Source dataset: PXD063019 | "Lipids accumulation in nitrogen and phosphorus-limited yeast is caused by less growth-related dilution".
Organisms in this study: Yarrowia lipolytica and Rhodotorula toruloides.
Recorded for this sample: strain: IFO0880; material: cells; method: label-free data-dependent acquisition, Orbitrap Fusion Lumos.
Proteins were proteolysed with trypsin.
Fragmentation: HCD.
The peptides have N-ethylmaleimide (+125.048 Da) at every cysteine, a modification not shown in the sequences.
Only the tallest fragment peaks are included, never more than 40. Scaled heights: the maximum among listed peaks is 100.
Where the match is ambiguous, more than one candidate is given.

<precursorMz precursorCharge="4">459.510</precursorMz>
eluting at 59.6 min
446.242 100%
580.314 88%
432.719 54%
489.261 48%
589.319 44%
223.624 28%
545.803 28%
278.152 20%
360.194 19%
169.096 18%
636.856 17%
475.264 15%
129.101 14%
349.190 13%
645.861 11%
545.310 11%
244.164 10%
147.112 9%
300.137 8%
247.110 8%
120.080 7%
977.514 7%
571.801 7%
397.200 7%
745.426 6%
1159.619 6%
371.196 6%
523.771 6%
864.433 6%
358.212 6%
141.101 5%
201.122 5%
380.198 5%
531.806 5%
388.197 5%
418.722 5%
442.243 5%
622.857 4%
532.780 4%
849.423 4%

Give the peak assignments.
y1 147.112, y2 278.152, y3 349.190, y4 446.242, y4++ 223.624, y5 545.310, y7 745.426, b7++ 397.200, b8 864.433, b8++ 432.719, b9 977.514, b9++ 489.261, b10++ 545.803, b11++ 589.319, b12++ 645.861, y1-H2O 129.101, b7-H2O++ 388.197, b11-H2O 1159.619, b11-H2O++ 580.314, b12-H2O++ 636.856, internal-PA-CO 141.101, internal-PA 169.096, internal-LS 201.122, internal-PAM 300.137

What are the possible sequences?
KPSQHSQALLSLVPAMK (0.99)

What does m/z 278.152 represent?
The m/z 278.152 peak is y2, meaning the last 2 residues (MK), charge 1+.

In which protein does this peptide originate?
RHTO0S15e02696g1_1 (RHTO0S_15e02696g, A0A061BD09, Rhodotorula toruloides), residues 434 to 450; number of other genes with the same peptide: 2.

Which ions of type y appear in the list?
y1, y2, y3, y4, y5 and y7.